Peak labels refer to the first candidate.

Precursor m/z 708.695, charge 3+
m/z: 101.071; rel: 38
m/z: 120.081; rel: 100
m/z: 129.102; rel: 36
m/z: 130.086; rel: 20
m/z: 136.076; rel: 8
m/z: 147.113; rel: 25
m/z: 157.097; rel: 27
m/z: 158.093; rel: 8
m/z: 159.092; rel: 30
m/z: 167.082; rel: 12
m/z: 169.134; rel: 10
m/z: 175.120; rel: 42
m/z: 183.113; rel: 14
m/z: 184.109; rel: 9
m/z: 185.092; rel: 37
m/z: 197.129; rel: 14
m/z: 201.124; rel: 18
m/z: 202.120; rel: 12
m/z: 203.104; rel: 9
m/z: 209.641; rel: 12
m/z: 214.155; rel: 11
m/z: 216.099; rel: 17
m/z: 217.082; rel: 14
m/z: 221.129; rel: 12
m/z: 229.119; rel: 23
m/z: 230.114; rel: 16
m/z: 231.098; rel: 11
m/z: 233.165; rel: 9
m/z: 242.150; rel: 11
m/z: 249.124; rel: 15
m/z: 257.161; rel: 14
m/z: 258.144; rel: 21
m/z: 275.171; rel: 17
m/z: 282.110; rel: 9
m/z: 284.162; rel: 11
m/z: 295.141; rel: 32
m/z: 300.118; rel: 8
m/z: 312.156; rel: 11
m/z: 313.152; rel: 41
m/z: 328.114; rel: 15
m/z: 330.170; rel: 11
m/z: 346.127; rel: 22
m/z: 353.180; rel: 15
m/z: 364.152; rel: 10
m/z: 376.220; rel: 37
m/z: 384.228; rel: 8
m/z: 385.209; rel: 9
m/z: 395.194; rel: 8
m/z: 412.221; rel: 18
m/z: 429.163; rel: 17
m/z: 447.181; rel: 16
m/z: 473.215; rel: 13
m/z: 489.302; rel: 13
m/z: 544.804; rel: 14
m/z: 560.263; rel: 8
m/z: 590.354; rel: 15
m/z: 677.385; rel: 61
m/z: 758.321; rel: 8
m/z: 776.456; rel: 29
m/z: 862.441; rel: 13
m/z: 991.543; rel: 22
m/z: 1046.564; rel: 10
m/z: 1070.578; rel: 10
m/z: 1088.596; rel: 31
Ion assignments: 147.113 -> y1, 275.171 -> y2, 376.220 -> y3, 489.302 -> y4, 590.354 -> y5, 677.385 -> y6, 776.456 -> y7, 991.543 -> y9, 1088.596 -> y10, 544.804 -> y10^2, 229.119 -> b2, 330.170 -> b3, 560.263 -> b5, 129.102 -> y1-H2O, 130.086 -> y1-NH3, 257.161 -> y2-H2O, 258.144 -> y2-NH3, 1070.578 -> y10-H2O, 312.156 -> b3-H2O, 758.321 -> b7-H2O, 201.124 -> a2, 157.097 -> internal PS-CO, 167.082 -> internal PS-H2O, 185.092 -> internal PS, 202.120 -> internal TQ-CO, 203.104 -> internal TT, 216.099 -> internal SQ, 217.082 -> internal DT, 221.129 -> internal TF-CO, 230.114 -> internal TQ, 231.098 -> internal TE, 249.124 -> internal TF, 295.141 -> internal PSQ-H2O, 313.152 -> internal PSQ, 328.114 -> internal TED-H2O, 346.127 -> internal TED, 364.152 -> internal DTF, 412.221 -> internal PSQV, 101.071 -> Imm-Q, 120.081 -> Imm-F
Best hit: LDTTEDTFLPSQVSTLTQK
Assignment confidence: 99%
Next best: none
Chemical formula: C92H150N22O35
Monoisotopic mass: 2123.0634 Da
Matched intensity: 74%
Cleavages seen: 12 of 18
Protein match: Reticulon (RTN4, A0ABI7VS56)
Protein positions: 808-826
Taxon: Felis catus
Measured neutral mass: 2123.063 Da
Residues whose order the peaks leave open: L1-D2, T4-E5, D6-L9, S11-Q12

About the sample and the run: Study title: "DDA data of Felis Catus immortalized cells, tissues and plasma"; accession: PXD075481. Sample from Felis catus. Sample details: material: brain tissue; health: healthy. Digested with trypsin. The measurements used Q Exactive HF as the mass spectrometer and HCD for fragmentation.